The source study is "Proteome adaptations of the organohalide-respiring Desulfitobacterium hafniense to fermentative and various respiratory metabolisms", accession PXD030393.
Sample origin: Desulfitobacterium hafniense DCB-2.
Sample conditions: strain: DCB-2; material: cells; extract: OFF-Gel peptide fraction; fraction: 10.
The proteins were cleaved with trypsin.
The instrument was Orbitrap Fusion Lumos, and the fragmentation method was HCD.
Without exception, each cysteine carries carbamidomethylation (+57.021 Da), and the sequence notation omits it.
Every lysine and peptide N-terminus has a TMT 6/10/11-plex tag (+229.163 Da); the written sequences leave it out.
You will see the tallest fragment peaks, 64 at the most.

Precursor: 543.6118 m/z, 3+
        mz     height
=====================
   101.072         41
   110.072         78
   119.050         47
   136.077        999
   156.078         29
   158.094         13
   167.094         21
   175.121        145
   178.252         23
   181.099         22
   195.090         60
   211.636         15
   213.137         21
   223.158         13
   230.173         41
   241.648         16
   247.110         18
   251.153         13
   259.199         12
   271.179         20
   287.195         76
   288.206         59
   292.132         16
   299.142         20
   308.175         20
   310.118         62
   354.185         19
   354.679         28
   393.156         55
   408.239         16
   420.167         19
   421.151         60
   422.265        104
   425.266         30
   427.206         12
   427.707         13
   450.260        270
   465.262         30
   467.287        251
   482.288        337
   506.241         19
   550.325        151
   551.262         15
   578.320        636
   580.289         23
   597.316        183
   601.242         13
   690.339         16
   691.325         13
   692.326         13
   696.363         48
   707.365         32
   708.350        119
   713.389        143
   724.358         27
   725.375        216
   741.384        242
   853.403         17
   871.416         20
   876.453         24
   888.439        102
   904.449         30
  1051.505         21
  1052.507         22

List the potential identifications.
GYQYYQDGHIR - confident

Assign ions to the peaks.
- imm. Q, 101.07
- imm. H, 110.07
- imm. Y, 136.08
- y1-NH3+, 158.09
- internal GH-CO, 167.09
- y1+, 175.12
- internal GH, 195.09
- y3++, 213.14
- internal HI-CO, 223.16
- whole tag, 230.17
- y4++, 241.65
- internal HI, 251.15
- a1+, 259.20
- y2-NH3+, 271.18
- b1+, 287.20
- y2+, 288.21
- internal YQ, 292.13
- internal GHI, 308.18
- internal DGH, 310.12
- y6-H2O++, 354.19
- y6-NH3++, 354.68
- y3-NH3+, 408.24
- a2+, 422.27
- y3+, 425.27
- b2+, 450.26
- y4-NH3+, 465.26
- y4+, 482.29
- a3+, 550.33
- b3+, 578.32
- y5-NH3+, 580.29
- y5+, 597.32
- y6-H2O+, 707.37
- y6-NH3+, 708.35
- a4+, 713.39
- b4-NH3+, 724.36
- y6+, 725.38
- b4+, 741.38
- y7-NH3+, 871.42
- a5+, 876.45
- y7+, 888.44
- b5+, 904.45
- y8+, 1051.51
- y8+ 13C, 1052.51

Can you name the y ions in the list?
y1, y2, y3, y4, y5, y6, y7 and y8.

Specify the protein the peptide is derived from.
Zinc finger SWIM domain protein (Dhaf_2005, B8FRC7), residues 18 to 28.

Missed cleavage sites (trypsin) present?
Count: 0.